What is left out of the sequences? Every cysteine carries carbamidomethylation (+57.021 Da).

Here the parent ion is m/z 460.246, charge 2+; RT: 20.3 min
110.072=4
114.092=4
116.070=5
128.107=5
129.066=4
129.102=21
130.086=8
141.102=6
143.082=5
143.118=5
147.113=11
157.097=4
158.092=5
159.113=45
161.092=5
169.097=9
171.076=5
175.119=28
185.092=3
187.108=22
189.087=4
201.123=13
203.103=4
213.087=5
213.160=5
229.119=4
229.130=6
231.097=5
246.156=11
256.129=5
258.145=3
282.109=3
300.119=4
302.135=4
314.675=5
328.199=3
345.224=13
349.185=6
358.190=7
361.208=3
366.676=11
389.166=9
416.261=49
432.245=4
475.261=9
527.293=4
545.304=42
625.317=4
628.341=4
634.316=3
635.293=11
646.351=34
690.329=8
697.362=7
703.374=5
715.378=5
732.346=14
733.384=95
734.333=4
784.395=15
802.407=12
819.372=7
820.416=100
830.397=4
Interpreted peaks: 158.092 = y1-NH3, 159.113 = a2, 161.092 = internal ST-CO, 169.097 = b2-H2O, 171.076 = internal ST-H2O, 175.119 = y1, 187.108 = b2, 189.087 = internal ST, 203.103 = internal TE-CO, 213.087 = internal TE-H2O, 229.130 = y2-NH3, 231.097 = internal TE, 246.156 = y2, 256.129 = b3-H2O, 302.135 = internal TEA, 314.675 = y6-H2O++, 328.199 = y3-NH3, 345.224 = y3, 358.190 = y7-H2O++, 389.166 = internal STEA, 416.261 = y4, 527.293 = y5-H2O, 545.304 = y5, 628.341 = y6-H2O, 646.351 = y6, 715.378 = y7-H2O, 733.384 = y7, 802.407 = y8-H2O, 820.416 = y8
Leading candidate: VSSTEAVAR
How sure: firm, 99%
Modified residues: none | Monoisotopic mass: 918.4771 Da | Share of listed intensity explained: 70% | Bond coverage: 8 of 8 | Taxon: Homo sapiens | Order not shown by the fragments: none

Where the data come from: The sample under study is from Homo sapiens. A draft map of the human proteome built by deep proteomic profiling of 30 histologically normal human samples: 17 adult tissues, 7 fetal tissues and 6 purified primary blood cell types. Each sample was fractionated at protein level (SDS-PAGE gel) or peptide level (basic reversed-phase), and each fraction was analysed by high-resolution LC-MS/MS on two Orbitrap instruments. Sample conditions: clinical group: histologically normal; time: adult; material: CD8+ T cells; extract: SDS-PAGE gel protein fractionation; method: gel fractionation, LTQ Orbitrap Elite; fraction: 05. Proteins were cut into peptides with trypsin. Fragmentation | HCD.